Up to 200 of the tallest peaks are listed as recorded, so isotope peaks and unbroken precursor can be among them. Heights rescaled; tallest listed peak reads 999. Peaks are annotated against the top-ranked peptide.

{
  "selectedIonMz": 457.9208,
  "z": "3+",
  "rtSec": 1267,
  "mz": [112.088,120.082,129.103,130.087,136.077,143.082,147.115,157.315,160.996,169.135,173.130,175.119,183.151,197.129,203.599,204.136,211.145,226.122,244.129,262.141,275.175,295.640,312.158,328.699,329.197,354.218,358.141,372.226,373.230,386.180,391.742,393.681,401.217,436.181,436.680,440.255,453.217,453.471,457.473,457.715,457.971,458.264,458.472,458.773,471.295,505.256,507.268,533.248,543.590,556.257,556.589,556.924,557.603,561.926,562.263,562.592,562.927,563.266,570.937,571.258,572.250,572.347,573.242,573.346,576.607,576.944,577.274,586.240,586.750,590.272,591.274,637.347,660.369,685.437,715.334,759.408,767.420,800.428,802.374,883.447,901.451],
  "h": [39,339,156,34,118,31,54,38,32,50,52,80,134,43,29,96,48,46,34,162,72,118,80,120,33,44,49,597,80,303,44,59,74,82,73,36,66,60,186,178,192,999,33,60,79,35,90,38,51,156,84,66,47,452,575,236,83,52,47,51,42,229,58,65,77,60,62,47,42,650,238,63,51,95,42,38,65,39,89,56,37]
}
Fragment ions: 112.088 -> immonium R-NH3, 120.082 -> immonium F, 129.103 -> y1-H2O, 130.087 -> y1-NH3, 147.115 -> y1, 169.135 -> int VP-CO, 183.151 -> int PI-CO, 197.129 -> int VP, 204.136 -> y2, 211.145 -> int PI, 226.122 -> int PAG, 275.175 -> y3, 295.640 -> b5++, 354.218 -> y4-H2O, 372.226 -> y4, 373.230 -> y4 13C, 386.180 -> b3, 391.742 -> y8++, 471.295 -> y5, 505.256 -> a4, 533.248 -> b4, 572.250 -> b5-H2O, 572.347 -> y6, 573.242 -> b5-NH3, 573.346 -> y6 13C, 590.272 -> b5, 591.274 -> b5 13C, 685.437 -> y7, 883.447 -> b8-H2O, 901.451 -> b8
Call: RDNFGPITVPAGK
Conf.: 0.99
Could also be: -
PTMs: none
Chemical formula: C61H98N18O18
Monoisotopic mass: 1370.7306 Da
Precursor mass error: +7.2 ppm
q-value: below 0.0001

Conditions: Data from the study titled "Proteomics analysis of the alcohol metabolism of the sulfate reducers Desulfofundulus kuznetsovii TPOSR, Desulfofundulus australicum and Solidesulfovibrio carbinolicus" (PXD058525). Sample conditions: material: cells; genotype: wild type; treatment: electron donor: ethanol; dose: 20 mM; medium: sulfate basal medium with cobalt and vitamin B12; time: mid-exponential phase. Protein cleavage by trypsin. For these measurements the instrument was Orbitrap Exploris 480 and fragmentation was done by HCD.